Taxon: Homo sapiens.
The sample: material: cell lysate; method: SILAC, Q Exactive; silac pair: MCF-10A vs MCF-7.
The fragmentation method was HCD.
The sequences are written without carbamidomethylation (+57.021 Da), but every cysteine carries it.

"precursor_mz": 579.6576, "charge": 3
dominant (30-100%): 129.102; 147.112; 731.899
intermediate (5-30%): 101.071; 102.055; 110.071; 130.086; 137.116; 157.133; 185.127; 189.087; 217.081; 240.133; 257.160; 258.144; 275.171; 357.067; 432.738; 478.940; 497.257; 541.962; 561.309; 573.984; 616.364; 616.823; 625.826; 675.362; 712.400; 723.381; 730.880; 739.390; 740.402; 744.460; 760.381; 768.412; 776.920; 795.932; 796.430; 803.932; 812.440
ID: LAEKREHEKEVLQK - secure, 99%
Modified residues: none | Molecular formula: C75H129N23O24 | Theoretical neutral mass: 1735.9581 Da | Share of listed intensity explained: 82% | Backbone bonds with an ion: 10 of 13 | From protein: Stathmin (STMN1, P16949) | Protein positions: 72-85 | Organism: Homo sapiens | Neutral mass: 1735.951 Da | Order not shown by the fragments: K4-H7
Assignments:
- y1-H2O, 129.102
- y1, 147.112
- b12 2+, 731.899
- b11 2+, 675.362
- y1-NH3, 130.086
- a2, 157.133
- y13 2+, 812.440
- precursor-NH3 3+, 573.984
- y12 2+, 776.920
- b13 2+ isotope, 796.430
- y13 3+, 541.962
- y2-NH3, 258.144
- b13 2+, 795.932
- b2, 185.127
- b9 2+, 561.309
- b10-H2O 2+, 616.823
- y11 2+, 712.400
- H immonium, 110.071
- E immonium, 102.055
- b10 2+, 625.826
- b8 2+, 497.257
- y2-H2O, 257.160
- y12-NH3 2+, 768.412
- y2, 275.171
- y6, 744.460
- Q immonium, 101.071
- y5, 616.364
- b12-NH3 2+, 723.381
- b7 2+, 432.738
- y13-NH3 2+, 803.932